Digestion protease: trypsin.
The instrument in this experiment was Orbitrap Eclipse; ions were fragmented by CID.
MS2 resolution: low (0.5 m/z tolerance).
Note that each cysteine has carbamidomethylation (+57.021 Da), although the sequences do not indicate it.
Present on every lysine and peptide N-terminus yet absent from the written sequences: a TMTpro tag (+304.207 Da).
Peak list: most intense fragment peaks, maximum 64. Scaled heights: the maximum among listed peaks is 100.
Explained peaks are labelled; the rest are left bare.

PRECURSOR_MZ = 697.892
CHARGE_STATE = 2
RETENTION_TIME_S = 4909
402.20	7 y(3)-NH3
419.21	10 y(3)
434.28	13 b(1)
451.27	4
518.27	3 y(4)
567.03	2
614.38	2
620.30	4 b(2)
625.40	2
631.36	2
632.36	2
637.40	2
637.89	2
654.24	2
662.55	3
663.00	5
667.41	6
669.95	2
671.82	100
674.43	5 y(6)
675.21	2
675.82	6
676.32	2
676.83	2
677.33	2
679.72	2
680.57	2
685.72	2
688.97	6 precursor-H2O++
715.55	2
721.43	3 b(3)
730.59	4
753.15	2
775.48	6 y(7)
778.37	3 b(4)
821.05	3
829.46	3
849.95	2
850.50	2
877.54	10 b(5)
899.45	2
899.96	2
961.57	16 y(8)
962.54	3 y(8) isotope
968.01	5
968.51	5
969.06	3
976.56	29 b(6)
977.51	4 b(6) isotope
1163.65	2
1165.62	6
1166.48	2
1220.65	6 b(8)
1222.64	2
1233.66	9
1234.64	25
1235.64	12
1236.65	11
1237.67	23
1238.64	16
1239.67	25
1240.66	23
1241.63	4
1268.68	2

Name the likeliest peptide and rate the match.
EWTGVVPFR
Estimated probability: 99%
Close rivals: none in contention

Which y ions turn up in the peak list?
y3, y4, y6, y7 and y8.

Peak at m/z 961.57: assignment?
For m/z 961.57, the assignment is y(8): the last 8 residues (WTGVVPFR), charge 1+.

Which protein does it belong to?
Serine phosphatase RsbU, regulator of sigma subunit (KY5_5192, A0A291QEI0), residues 121 to 129.